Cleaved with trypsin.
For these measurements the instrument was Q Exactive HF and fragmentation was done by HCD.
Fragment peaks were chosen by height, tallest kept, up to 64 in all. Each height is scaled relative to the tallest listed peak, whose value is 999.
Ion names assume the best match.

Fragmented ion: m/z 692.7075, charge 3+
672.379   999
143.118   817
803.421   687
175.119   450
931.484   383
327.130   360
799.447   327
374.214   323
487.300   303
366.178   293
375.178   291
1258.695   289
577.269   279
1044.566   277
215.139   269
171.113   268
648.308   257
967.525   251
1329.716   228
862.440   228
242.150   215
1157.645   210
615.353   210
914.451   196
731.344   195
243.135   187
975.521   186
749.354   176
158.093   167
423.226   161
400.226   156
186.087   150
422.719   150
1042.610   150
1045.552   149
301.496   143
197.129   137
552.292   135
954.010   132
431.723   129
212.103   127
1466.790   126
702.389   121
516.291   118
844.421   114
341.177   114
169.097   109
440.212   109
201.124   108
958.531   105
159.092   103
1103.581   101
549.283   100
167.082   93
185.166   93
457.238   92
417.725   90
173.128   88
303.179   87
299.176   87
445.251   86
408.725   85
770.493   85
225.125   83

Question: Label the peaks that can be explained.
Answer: a2 (143.118), y1-NH3 (158.093), b2 (171.113), y1 (175.119), GQ internal (186.087), VP internal (197.129), PN internal (212.103), TI internal (215.139), LQ internal (242.150), y2 (303.179), PND internal (327.130), DLH internal (366.178), y3 (374.214), PNDL internal (440.212), y4 (487.300), PNDLH internal (577.269), y5 (615.353), PNDLHA internal (648.308), y6 (672.379), y7 (803.421), y8-NH3 (914.451), y8 (931.484), y9 (1044.566), y10 (1157.645), y11 (1258.695), y12 (1329.716), y13 (1466.790)

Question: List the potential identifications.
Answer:
  AVPNDLHATILQMGQLAQR, 99%

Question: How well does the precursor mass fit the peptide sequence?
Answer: Compared with the calculated m/z (692.7055), the error amounts to +2.9 ppm.

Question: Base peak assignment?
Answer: Assignment for m/z 672.379: y6, i.e. the last 6 residues (GQLAQR), charge 1+.

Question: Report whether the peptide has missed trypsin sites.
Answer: The peptide contains none.